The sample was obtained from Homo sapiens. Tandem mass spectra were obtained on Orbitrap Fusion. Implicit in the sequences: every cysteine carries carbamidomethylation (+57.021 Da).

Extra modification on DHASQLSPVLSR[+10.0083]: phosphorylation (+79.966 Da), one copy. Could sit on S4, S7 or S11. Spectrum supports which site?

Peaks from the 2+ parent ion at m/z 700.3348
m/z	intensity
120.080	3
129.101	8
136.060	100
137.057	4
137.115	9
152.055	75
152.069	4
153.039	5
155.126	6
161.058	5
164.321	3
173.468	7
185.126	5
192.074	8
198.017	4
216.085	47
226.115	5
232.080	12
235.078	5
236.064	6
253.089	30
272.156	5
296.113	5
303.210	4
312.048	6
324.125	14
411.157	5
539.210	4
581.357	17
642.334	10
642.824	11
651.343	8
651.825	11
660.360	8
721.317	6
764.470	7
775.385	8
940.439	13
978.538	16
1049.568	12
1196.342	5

Ion evidence (b4 at 411.157 and b5 at 539.210) fits S7, not S4. Take y2 at 272.156 and y5 at 581.357: this evidence fits S7 and not S11. The modification sits at S7, so the peptide is DHASQLS[+79.9663]PVLSR[+10.0083].

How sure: confident, 99%
Explained peaks: y1 185.126, b2-H2O 235.078, b2 253.089, y2 272.156, b3 324.125, b4 411.157, b5 539.210, y5 581.357, y11²⁺ 642.824, parent-H3PO4²⁺ 651.343, b7-H3PO4 721.317, y9-H3PO4 978.538, y10-H3PO4 1049.568